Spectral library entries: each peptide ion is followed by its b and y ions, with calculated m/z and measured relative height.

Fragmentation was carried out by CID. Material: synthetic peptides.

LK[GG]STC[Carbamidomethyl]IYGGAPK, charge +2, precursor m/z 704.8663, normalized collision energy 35
244.166 <8> y2
315.203 <2> y3
356.229 <19> b2
372.224 <3> y4
429.246 <11> y5
443.261 <9> b3
544.309 <2> b4
547.769 <3> b9 2+
583.287 <2> b10 2+
592.309 <15> y6
631.814 <2> b11 2+
648.324 <30> y11 2+
817.424 <8> b6
865.424 <10> y8
966.471 <22> y9
980.487 <8> b7
1037.508 <2> b8
1053.503 <100> y10
1094.530 <3> b9
1165.567 <16> b10

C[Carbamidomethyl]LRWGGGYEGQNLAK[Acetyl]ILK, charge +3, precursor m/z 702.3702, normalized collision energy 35
260.197 <14> y2
272.197 <3> y4 2+
373.281 <30> y3
394.187 <3> b7 2+
421.279 <3> y7 2+
430.223 <7> b3
475.719 <14> b8 2+
485.308 <7> y8 2+
513.819 <21> y9 2+
540.240 <48> b9 2+
543.386 <45> y4
568.751 <18> b10 2+
578.340 <13> y10 2+
614.424 <81> y5
616.302 <11> b4
632.780 <58> b11 2+
659.872 <19> y11 2+
673.324 <29> b5
688.383 <9> y12 2+
689.802 <57> b12 2+
716.893 <5> y13 2+
727.508 <36> y6
730.345 <12> b6
745.404 <6> y14 2+
746.344 <76> b13 2+
781.862 <38> b14 2+
787.367 <18> b7
838.444 <10> y15 2+
841.551 <68> y7
866.915 <68> b15 2+
916.494 <17> y16 2+
923.457 <79> b16 2+
950.430 <27> b8
969.609 <14> y8
973.036 <3> y17 2+
979.999 <100> b17 2+
1026.631 <29> y9
1079.473 <23> b9
1136.494 <10> b10
1155.673 <7> y10
1264.553 <4> b11
1318.737 <3> y11

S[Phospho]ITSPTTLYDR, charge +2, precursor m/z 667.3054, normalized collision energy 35
281.090 <7> b2
290.146 <4> y2
382.137 <10> b3
433.224 <8> y7 2+
453.209 <23> y3
469.169 <13> b4
476.740 <100> y8 2+
527.264 <7> y9 2+
566.222 <12> b5
583.806 <3> y10 2+
768.318 <5> b7
865.441 <54> y7
881.402 <3> b8
952.473 <28> y8
1053.521 <21> y9
1159.492 <4> b10

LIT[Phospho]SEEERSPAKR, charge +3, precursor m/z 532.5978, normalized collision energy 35
175.119 <5> y1
227.175 <19> b2
357.722 <10> y6 2+
374.251 <4> y3
408.189 <14> b3
422.243 <32> y7 2+
471.304 <28> y4
486.765 <18> y8 2+
495.221 <9> b4
519.729 <4> b8 2+
551.286 <22> y9 2+
558.336 <3> y5
563.245 <5> b9 2+
594.802 <86> y10 2+
611.771 <1> b10 2+
624.264 <2> b5
647.290 <2> b11 2+
685.309 <100> y11 2+
711.337 <2> b12 2+
741.851 <13> y12 2+
753.307 <3> b6

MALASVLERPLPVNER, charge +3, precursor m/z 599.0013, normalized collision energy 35
175.119 <5> y1
203.085 <18> b2
307.666 <4> y5 2+
316.169 <24> b3
387.206 <15> b4
412.735 <10> y7 2+
474.238 <4> b5
486.271 <26> b9 2+
490.785 <9> y8 2+
517.273 <1> y4
534.797 <5> b10 2+
555.307 <40> y9 2+
573.307 <17> b6
591.339 <7> b11 2+
611.849 <29> y10 2+
614.326 <19> y5
661.383 <18> y11 2+
686.391 <4> b7
704.899 <61> y12 2+
727.410 <2> y6
740.418 <66> y13 2+
796.960 <100> y14 2+
810.943 <1> b15 2+
815.433 <3> b8
824.462 <27> y7
832.478 <72> y15 2+
971.534 <6> b9
1181.671 <2> b11

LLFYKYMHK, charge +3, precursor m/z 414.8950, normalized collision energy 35
227.175 <11> b2
435.221 <2> y6 2+
508.755 <100> y7 2+
565.297 <10> y8 2+

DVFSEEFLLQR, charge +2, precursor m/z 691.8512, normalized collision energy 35
215.103 <3> b2
303.178 <31> y2
362.171 <10> b3
416.262 <63> y3
449.203 <5> b4
511.269 <2> y8 2+
529.346 <35> y4
578.246 <13> b5
584.803 <100> y9 2+
634.338 <7> y10 2+
676.414 <35> y5
707.288 <12> b6
805.457 <35> y6
854.357 <26> b7
934.499 <19> y7
967.441 <48> b8
1021.531 <35> y8
1080.525 <47> b9
1168.600 <18> y9
1208.583 <13> b10

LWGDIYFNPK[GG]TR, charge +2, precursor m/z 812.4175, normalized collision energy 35
276.167 <2> y2
300.171 <9> b2
357.192 <3> b3
472.219 <16> b4
518.305 <3> y3
520.270 <5> y7 2+
576.812 <3> y8 2+
585.303 <20> b5
615.357 <78> y4
634.325 <41> y9 2+
662.836 <18> y10 2+
725.362 <1> b11 2+
729.400 <66> y5
748.366 <19> b6
755.875 <17> y11 2+
876.469 <67> y6
895.435 <13> b7
1009.478 <11> b8
1039.532 <100> y7
1152.616 <17> y8
1267.643 <5> y9
1324.664 <25> y10
1348.668 <3> b10
1449.716 <3> b11